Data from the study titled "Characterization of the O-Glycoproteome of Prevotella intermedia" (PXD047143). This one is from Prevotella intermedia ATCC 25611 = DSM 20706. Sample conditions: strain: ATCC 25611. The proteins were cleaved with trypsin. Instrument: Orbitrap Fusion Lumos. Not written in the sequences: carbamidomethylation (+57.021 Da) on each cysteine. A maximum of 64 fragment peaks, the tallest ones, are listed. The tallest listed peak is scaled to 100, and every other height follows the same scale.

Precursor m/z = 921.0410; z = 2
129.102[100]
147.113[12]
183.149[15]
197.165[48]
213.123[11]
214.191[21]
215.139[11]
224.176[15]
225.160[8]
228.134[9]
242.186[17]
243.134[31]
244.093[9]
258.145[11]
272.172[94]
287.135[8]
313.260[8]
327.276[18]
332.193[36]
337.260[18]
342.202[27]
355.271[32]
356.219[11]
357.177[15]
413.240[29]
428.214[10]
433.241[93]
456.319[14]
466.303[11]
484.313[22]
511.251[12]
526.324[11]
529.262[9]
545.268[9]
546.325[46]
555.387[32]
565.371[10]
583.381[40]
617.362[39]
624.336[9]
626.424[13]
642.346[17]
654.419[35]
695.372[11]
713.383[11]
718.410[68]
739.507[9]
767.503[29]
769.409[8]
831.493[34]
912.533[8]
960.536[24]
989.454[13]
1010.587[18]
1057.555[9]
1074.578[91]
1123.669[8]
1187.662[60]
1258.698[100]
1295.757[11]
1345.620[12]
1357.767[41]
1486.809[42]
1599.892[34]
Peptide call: KIIEVAINEITAITGQK
ID confidence: 99%
Molecular formula: C82H145N21O26
Intensity explained: 82%
Protein: Large ribosomal subunit protein uL5 (rplE, A0A0H5B2S4)
Taxon: Prevotella intermedia
Precursor neutral mass: 1840.067 Da
Explained peaks:
m/z 147.11: y1
m/z 332.19: y3
m/z 433.24: y4
m/z 546.33: y5
m/z 617.36: y6
m/z 718.41: y7
m/z 831.49: y8
m/z 960.54: y9
m/z 1074.58: y10
m/z 1187.66: y11
m/z 1258.70: y12
m/z 1357.77: y13
m/z 1486.81: y14
m/z 1599.89: y15
m/z 242.19: b2
m/z 355.27: b3
m/z 484.31: b4
m/z 583.38: b5
m/z 654.42: b6
m/z 767.50: b7
m/z 1010.59: b9
m/z 1123.67: b10
m/z 1295.76: b12
m/z 129.10: y1-H2O
m/z 258.15: y2-NH3
m/z 1057.56: y10-NH3
m/z 224.18: b2-H2O
m/z 225.16: b2-NH3
m/z 337.26: b3-H2O
m/z 466.30: b4-H2O
m/z 565.37: b5-H2O
m/z 214.19: a2
m/z 327.28: a3
m/z 456.32: a4
m/z 555.39: a5
m/z 626.42: a6
m/z 739.51: a7
m/z 912.53: p-NH3²⁺
m/z 215.14: int IT
m/z 228.13: int IN
m/z 243.13: int IE
m/z 244.09: int NE
m/z 287.14: int TGQ
m/z 342.20: int IEV
m/z 356.22: int IIE
m/z 357.18: int INE
m/z 413.24: int IEVA
m/z 428.21: int AINE